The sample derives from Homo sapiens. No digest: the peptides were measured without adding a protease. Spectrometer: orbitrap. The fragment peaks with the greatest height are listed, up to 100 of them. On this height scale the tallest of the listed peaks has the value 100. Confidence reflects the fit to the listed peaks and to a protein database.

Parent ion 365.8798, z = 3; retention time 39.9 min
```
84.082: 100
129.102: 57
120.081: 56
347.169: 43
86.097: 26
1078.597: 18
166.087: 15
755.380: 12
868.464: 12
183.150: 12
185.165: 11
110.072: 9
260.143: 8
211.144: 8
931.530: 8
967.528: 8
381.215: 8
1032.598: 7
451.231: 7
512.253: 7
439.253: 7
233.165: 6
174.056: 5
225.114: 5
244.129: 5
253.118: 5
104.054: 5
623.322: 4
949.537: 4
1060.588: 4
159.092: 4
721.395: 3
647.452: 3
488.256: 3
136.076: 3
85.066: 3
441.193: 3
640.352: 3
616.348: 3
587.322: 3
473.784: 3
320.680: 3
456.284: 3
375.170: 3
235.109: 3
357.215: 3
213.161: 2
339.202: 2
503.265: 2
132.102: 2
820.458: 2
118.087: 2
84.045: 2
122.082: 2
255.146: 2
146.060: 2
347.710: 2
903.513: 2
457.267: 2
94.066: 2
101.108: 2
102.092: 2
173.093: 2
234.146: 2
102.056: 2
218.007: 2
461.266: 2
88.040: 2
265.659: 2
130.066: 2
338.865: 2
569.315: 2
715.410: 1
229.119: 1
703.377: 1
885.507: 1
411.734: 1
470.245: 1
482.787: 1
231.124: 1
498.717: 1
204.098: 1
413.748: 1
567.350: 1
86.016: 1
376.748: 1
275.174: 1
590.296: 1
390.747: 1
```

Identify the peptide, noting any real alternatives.
KVLDKMKSF
How sure: 99%
Not ruled out: -

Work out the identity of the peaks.
mz,ion
84.082,imm(K-NH3)
86.097,imm(L/I)
88.040,imm(D)
101.108,a1
104.054,imm(M)
120.081,imm(F)
166.087,y1
211.144,b2-NH3
235.109,y2-H2O
253.118,y2
320.680,y5^2
357.215,internal LDK
375.170,internal DKM
381.215,y3
413.748,b7-NH3^2
439.253,b4-NH3
456.284,b4
457.267,b8-NH3^2
488.256,internal LDKM
503.265,internal DKMK
512.253,y4
567.350,b5-NH3
623.322,y5-NH3
640.352,y5
755.380,y6
868.464,y7
967.528,y8

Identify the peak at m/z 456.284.
m/z 456.284 is assigned as b4, that is, the first 4 residues (KVLD), charge 1+.